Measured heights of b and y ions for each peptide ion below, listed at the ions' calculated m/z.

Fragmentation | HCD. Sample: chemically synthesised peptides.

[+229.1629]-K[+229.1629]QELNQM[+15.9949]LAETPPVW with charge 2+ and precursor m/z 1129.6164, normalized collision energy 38
205.097 (70) y1
304.166 (80) y2
401.218 (230) y3
498.271 (1000) y4
587.428 (120) b1
599.319 (20) y5
673.879 (280) b7++
715.487 (60) b2
730.421 (170) b8++
765.939 (120) b9++
830.461 (50) b10++
844.529 (140) b3
957.613 (90) b4
1071.656 (130) b5
1199.715 (160) b6
1346.750 (20) b7
1659.914 (20) b10
1760.962 (10) b11

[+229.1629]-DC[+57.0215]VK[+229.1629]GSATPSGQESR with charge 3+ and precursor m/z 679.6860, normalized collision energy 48
175.119 (800) y1
262.151 (1000) y2
345.197 (700) b1
391.194 (80) y3
481.281 (140) b4++
505.228 (520) b2
509.791 (130) b5++
553.307 (320) b6++
588.826 (270) b7++
604.296 (260) b3
639.350 (240) b8++
663.306 (110) y6
717.381 (70) y12++
760.358 (370) y7
861.406 (80) y8
932.443 (110) y9
1076.497 (150) y11
1176.645 (40) b7

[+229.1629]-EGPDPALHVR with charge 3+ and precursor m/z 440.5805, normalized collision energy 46
175.119 (650) y1
206.127 (100) y3++
274.187 (210) y2
359.213 (570) b1
411.246 (230) y3
416.234 (1000) b2
513.287 (40) b3
524.330 (160) y4
595.367 (160) y5
628.314 (620) b4
692.420 (50) y6

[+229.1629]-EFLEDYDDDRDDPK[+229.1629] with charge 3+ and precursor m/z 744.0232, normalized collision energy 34
237.168 (30) y2++
359.213 (150) b1
376.276 (80) y1
430.245 (230) y5++
473.328 (1000) y2
487.759 (570) y6++
506.281 (90) b2
545.272 (210) y7++
588.355 (50) y3
619.365 (70) b3
684.317 (210) y9++
703.382 (30) y4
741.831 (30) y10++
748.408 (60) b4
764.344 (20) b10++
806.352 (10) y11++
821.857 (50) b11++
862.894 (10) y12++
863.435 (180) b5
879.371 (330) b12++
936.428 (30) y13++
1026.498 (10) b6
1141.525 (40) b7
1256.552 (60) b8
1371.579 (20) b9

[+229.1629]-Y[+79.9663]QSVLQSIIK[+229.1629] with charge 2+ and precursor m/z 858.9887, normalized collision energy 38
376.276 (1000) y1
473.200 (400) b1
489.360 (600) y2
601.258 (260) b2
602.444 (180) y3
688.290 (200) b3
689.476 (410) y4
787.359 (410) b4
817.534 (280) y5
900.443 (370) b5
930.619 (280) y6
1028.502 (260) b6
1115.534 (60) b7
1116.719 (110) y8
1228.618 (40) b8
1244.778 (70) y9
1341.702 (100) b9

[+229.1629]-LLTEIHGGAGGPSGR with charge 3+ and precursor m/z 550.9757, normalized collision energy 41
175.119 (180) y1
232.140 (30) y2
343.254 (250) b1
416.225 (50) y4
426.707 (170) y10++
456.338 (220) b2
468.789 (40) b6++
473.247 (50) y5
497.300 (40) b7++
525.811 (50) b8++
530.268 (150) y6
557.386 (280) b3
561.329 (30) b9++
589.840 (20) b10++
601.305 (90) y7
618.351 (40) b11++
658.327 (240) y8
686.429 (1000) b4
715.348 (920) y9
799.513 (250) b5
852.407 (160) y10
965.491 (30) y11
1094.534 (10) y12
1195.581 (10) y13

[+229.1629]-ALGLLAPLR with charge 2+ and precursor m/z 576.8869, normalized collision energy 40
175.119 (1000) y1
288.203 (20) y2
301.207 (570) b1
385.256 (170) y3
414.291 (190) b2
456.293 (90) y4
471.313 (230) b3
569.377 (70) y5
584.397 (430) b4
682.461 (30) y6
697.481 (330) b5
739.482 (150) y7
768.518 (330) b6
852.567 (130) y8
865.571 (10) b7
978.655 (40) b8

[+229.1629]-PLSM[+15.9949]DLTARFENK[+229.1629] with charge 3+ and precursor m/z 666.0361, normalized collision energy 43
327.223 (40) b1
376.276 (900) y1
440.307 (420) b2
461.769 (80) y5++
490.319 (580) y2
497.288 (310) y6++
527.339 (270) b3
547.811 (40) y7++
604.353 (1000) y8++
619.361 (410) y3
661.867 (170) y9++
766.430 (530) y4
789.401 (180) b5
922.531 (50) y5
1207.700 (50) y8
1620.825 (60) b12

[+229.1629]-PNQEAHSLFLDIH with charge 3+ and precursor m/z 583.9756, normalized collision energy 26
156.077 (590) y1
269.161 (510) y2
384.188 (20) y3
441.266 (10) b2
453.735 (180) b6++
491.261 (90) y8++
497.251 (240) b7++
526.780 (70) y9++
553.793 (120) b8++
569.324 (60) b3
627.327 (160) b9++
644.340 (60) y5
683.869 (60) b10++
698.367 (110) b4
741.383 (1000) b11++
757.424 (50) y6
769.404 (170) b5
797.925 (90) b12++
844.456 (110) y7
906.463 (20) b6
981.515 (10) y8